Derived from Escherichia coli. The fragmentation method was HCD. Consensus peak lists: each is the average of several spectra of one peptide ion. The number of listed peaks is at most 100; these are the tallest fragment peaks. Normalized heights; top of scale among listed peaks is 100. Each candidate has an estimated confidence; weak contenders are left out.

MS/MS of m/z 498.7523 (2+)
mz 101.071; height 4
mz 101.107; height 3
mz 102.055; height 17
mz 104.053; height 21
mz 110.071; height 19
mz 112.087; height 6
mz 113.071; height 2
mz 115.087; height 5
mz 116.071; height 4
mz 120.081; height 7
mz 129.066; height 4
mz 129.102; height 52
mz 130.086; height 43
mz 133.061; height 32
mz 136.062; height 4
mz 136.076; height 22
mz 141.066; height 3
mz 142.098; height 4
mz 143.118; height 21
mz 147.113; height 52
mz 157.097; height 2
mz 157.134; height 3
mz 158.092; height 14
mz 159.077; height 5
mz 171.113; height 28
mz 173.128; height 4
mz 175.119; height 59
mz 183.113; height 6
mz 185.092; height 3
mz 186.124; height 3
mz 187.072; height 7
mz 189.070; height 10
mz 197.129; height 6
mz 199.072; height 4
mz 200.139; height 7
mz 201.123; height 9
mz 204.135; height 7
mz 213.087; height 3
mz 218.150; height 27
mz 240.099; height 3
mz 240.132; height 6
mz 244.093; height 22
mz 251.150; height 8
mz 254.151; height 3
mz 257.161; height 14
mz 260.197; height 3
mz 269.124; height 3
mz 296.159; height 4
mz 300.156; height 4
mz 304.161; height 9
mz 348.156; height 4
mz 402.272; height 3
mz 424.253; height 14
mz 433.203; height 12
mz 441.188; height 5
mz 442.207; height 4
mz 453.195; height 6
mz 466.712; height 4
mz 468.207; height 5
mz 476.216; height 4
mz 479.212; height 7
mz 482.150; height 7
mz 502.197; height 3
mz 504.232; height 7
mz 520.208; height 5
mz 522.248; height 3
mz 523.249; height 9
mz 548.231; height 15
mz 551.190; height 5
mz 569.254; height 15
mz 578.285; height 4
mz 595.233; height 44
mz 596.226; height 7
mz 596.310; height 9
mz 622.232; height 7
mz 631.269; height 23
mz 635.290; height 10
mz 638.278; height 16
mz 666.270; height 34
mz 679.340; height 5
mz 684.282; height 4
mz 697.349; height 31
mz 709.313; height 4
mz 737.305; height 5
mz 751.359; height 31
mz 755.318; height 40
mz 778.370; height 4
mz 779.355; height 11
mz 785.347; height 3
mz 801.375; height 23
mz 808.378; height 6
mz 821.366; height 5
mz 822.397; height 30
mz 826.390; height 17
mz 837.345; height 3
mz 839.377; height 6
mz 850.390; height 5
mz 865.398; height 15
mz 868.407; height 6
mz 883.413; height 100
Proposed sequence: LGETGDAIAK plus a sodium ion in place of a proton (+21.982 Da), site not determined, high, 99%
From protein: Uncharacterized protein YqjD (yqjD, P64581)
Protein positions: 54-63
Peak identities: 101.107 immonium K; 102.055 immonium E; 129.102 y1-H2O; 130.086 y1-NH3; 143.118 a2; 147.113 y1; 171.113 b2; 200.139 y2-H2O; 201.123 y2-NH3; 218.150 y2; 300.156 b3; 402.272 y4; 433.203 y9-H2O^2; 442.207 y9^2; 522.248 y5-NH3; 578.285 y6-H2O; 595.233 b6; 638.278 a7; 666.270 b7; 679.340 y7-H2O; 697.349 y7; 751.359 a8; 779.355 b8; 808.378 y8-H2O; 822.397 a9; 826.390 y8; 850.390 b9; 865.398 y9-H2O; 883.413 y9